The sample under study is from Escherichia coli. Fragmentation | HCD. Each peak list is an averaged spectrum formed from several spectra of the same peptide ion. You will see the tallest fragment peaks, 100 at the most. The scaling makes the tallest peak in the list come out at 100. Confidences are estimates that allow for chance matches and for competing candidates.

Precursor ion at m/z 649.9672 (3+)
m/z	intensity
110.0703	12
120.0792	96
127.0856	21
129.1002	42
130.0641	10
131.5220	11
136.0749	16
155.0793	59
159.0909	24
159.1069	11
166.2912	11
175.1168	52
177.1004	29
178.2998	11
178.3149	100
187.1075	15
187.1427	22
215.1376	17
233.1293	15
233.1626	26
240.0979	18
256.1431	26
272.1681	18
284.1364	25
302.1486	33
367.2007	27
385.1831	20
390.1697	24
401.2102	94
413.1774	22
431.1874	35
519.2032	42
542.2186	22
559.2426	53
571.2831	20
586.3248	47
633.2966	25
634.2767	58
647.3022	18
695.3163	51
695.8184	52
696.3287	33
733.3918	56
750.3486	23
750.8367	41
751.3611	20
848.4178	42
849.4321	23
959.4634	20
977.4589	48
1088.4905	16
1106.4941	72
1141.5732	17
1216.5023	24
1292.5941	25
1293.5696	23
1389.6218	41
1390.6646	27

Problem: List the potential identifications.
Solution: PGFEQPWEEDFGKPER
Certainty: confident

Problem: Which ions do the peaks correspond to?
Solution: 120.08 imm. F | 127.09 a2 | 155.08 b2 | 159.09 imm. W | 175.12 y1 | 284.14 b3-H2O | 302.15 b3 | 367.20 y6 2+ | 401.21 y3 | 413.18 b4-H2O | 431.19 b4 | 542.22 b5-NH3 | 559.24 b5 | 586.32 y5 | 695.32 y11 2+ | 695.82 y11 2+ iso1 | 696.33 y11 2+ iso2 | 733.39 y6 | 750.35 y12-H2O 2+ | 750.84 y12-NH3 2+ | 848.42 y7 | 849.43 y7 iso1 | 959.46 y8-H2O | 977.46 y8 | 1088.49 y9-H2O | 1106.49 y9 | 1292.59 y10 | 1389.62 y11

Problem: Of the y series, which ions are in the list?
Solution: y1, y3, y5, y6, y7, y8, y9, y10 and y11.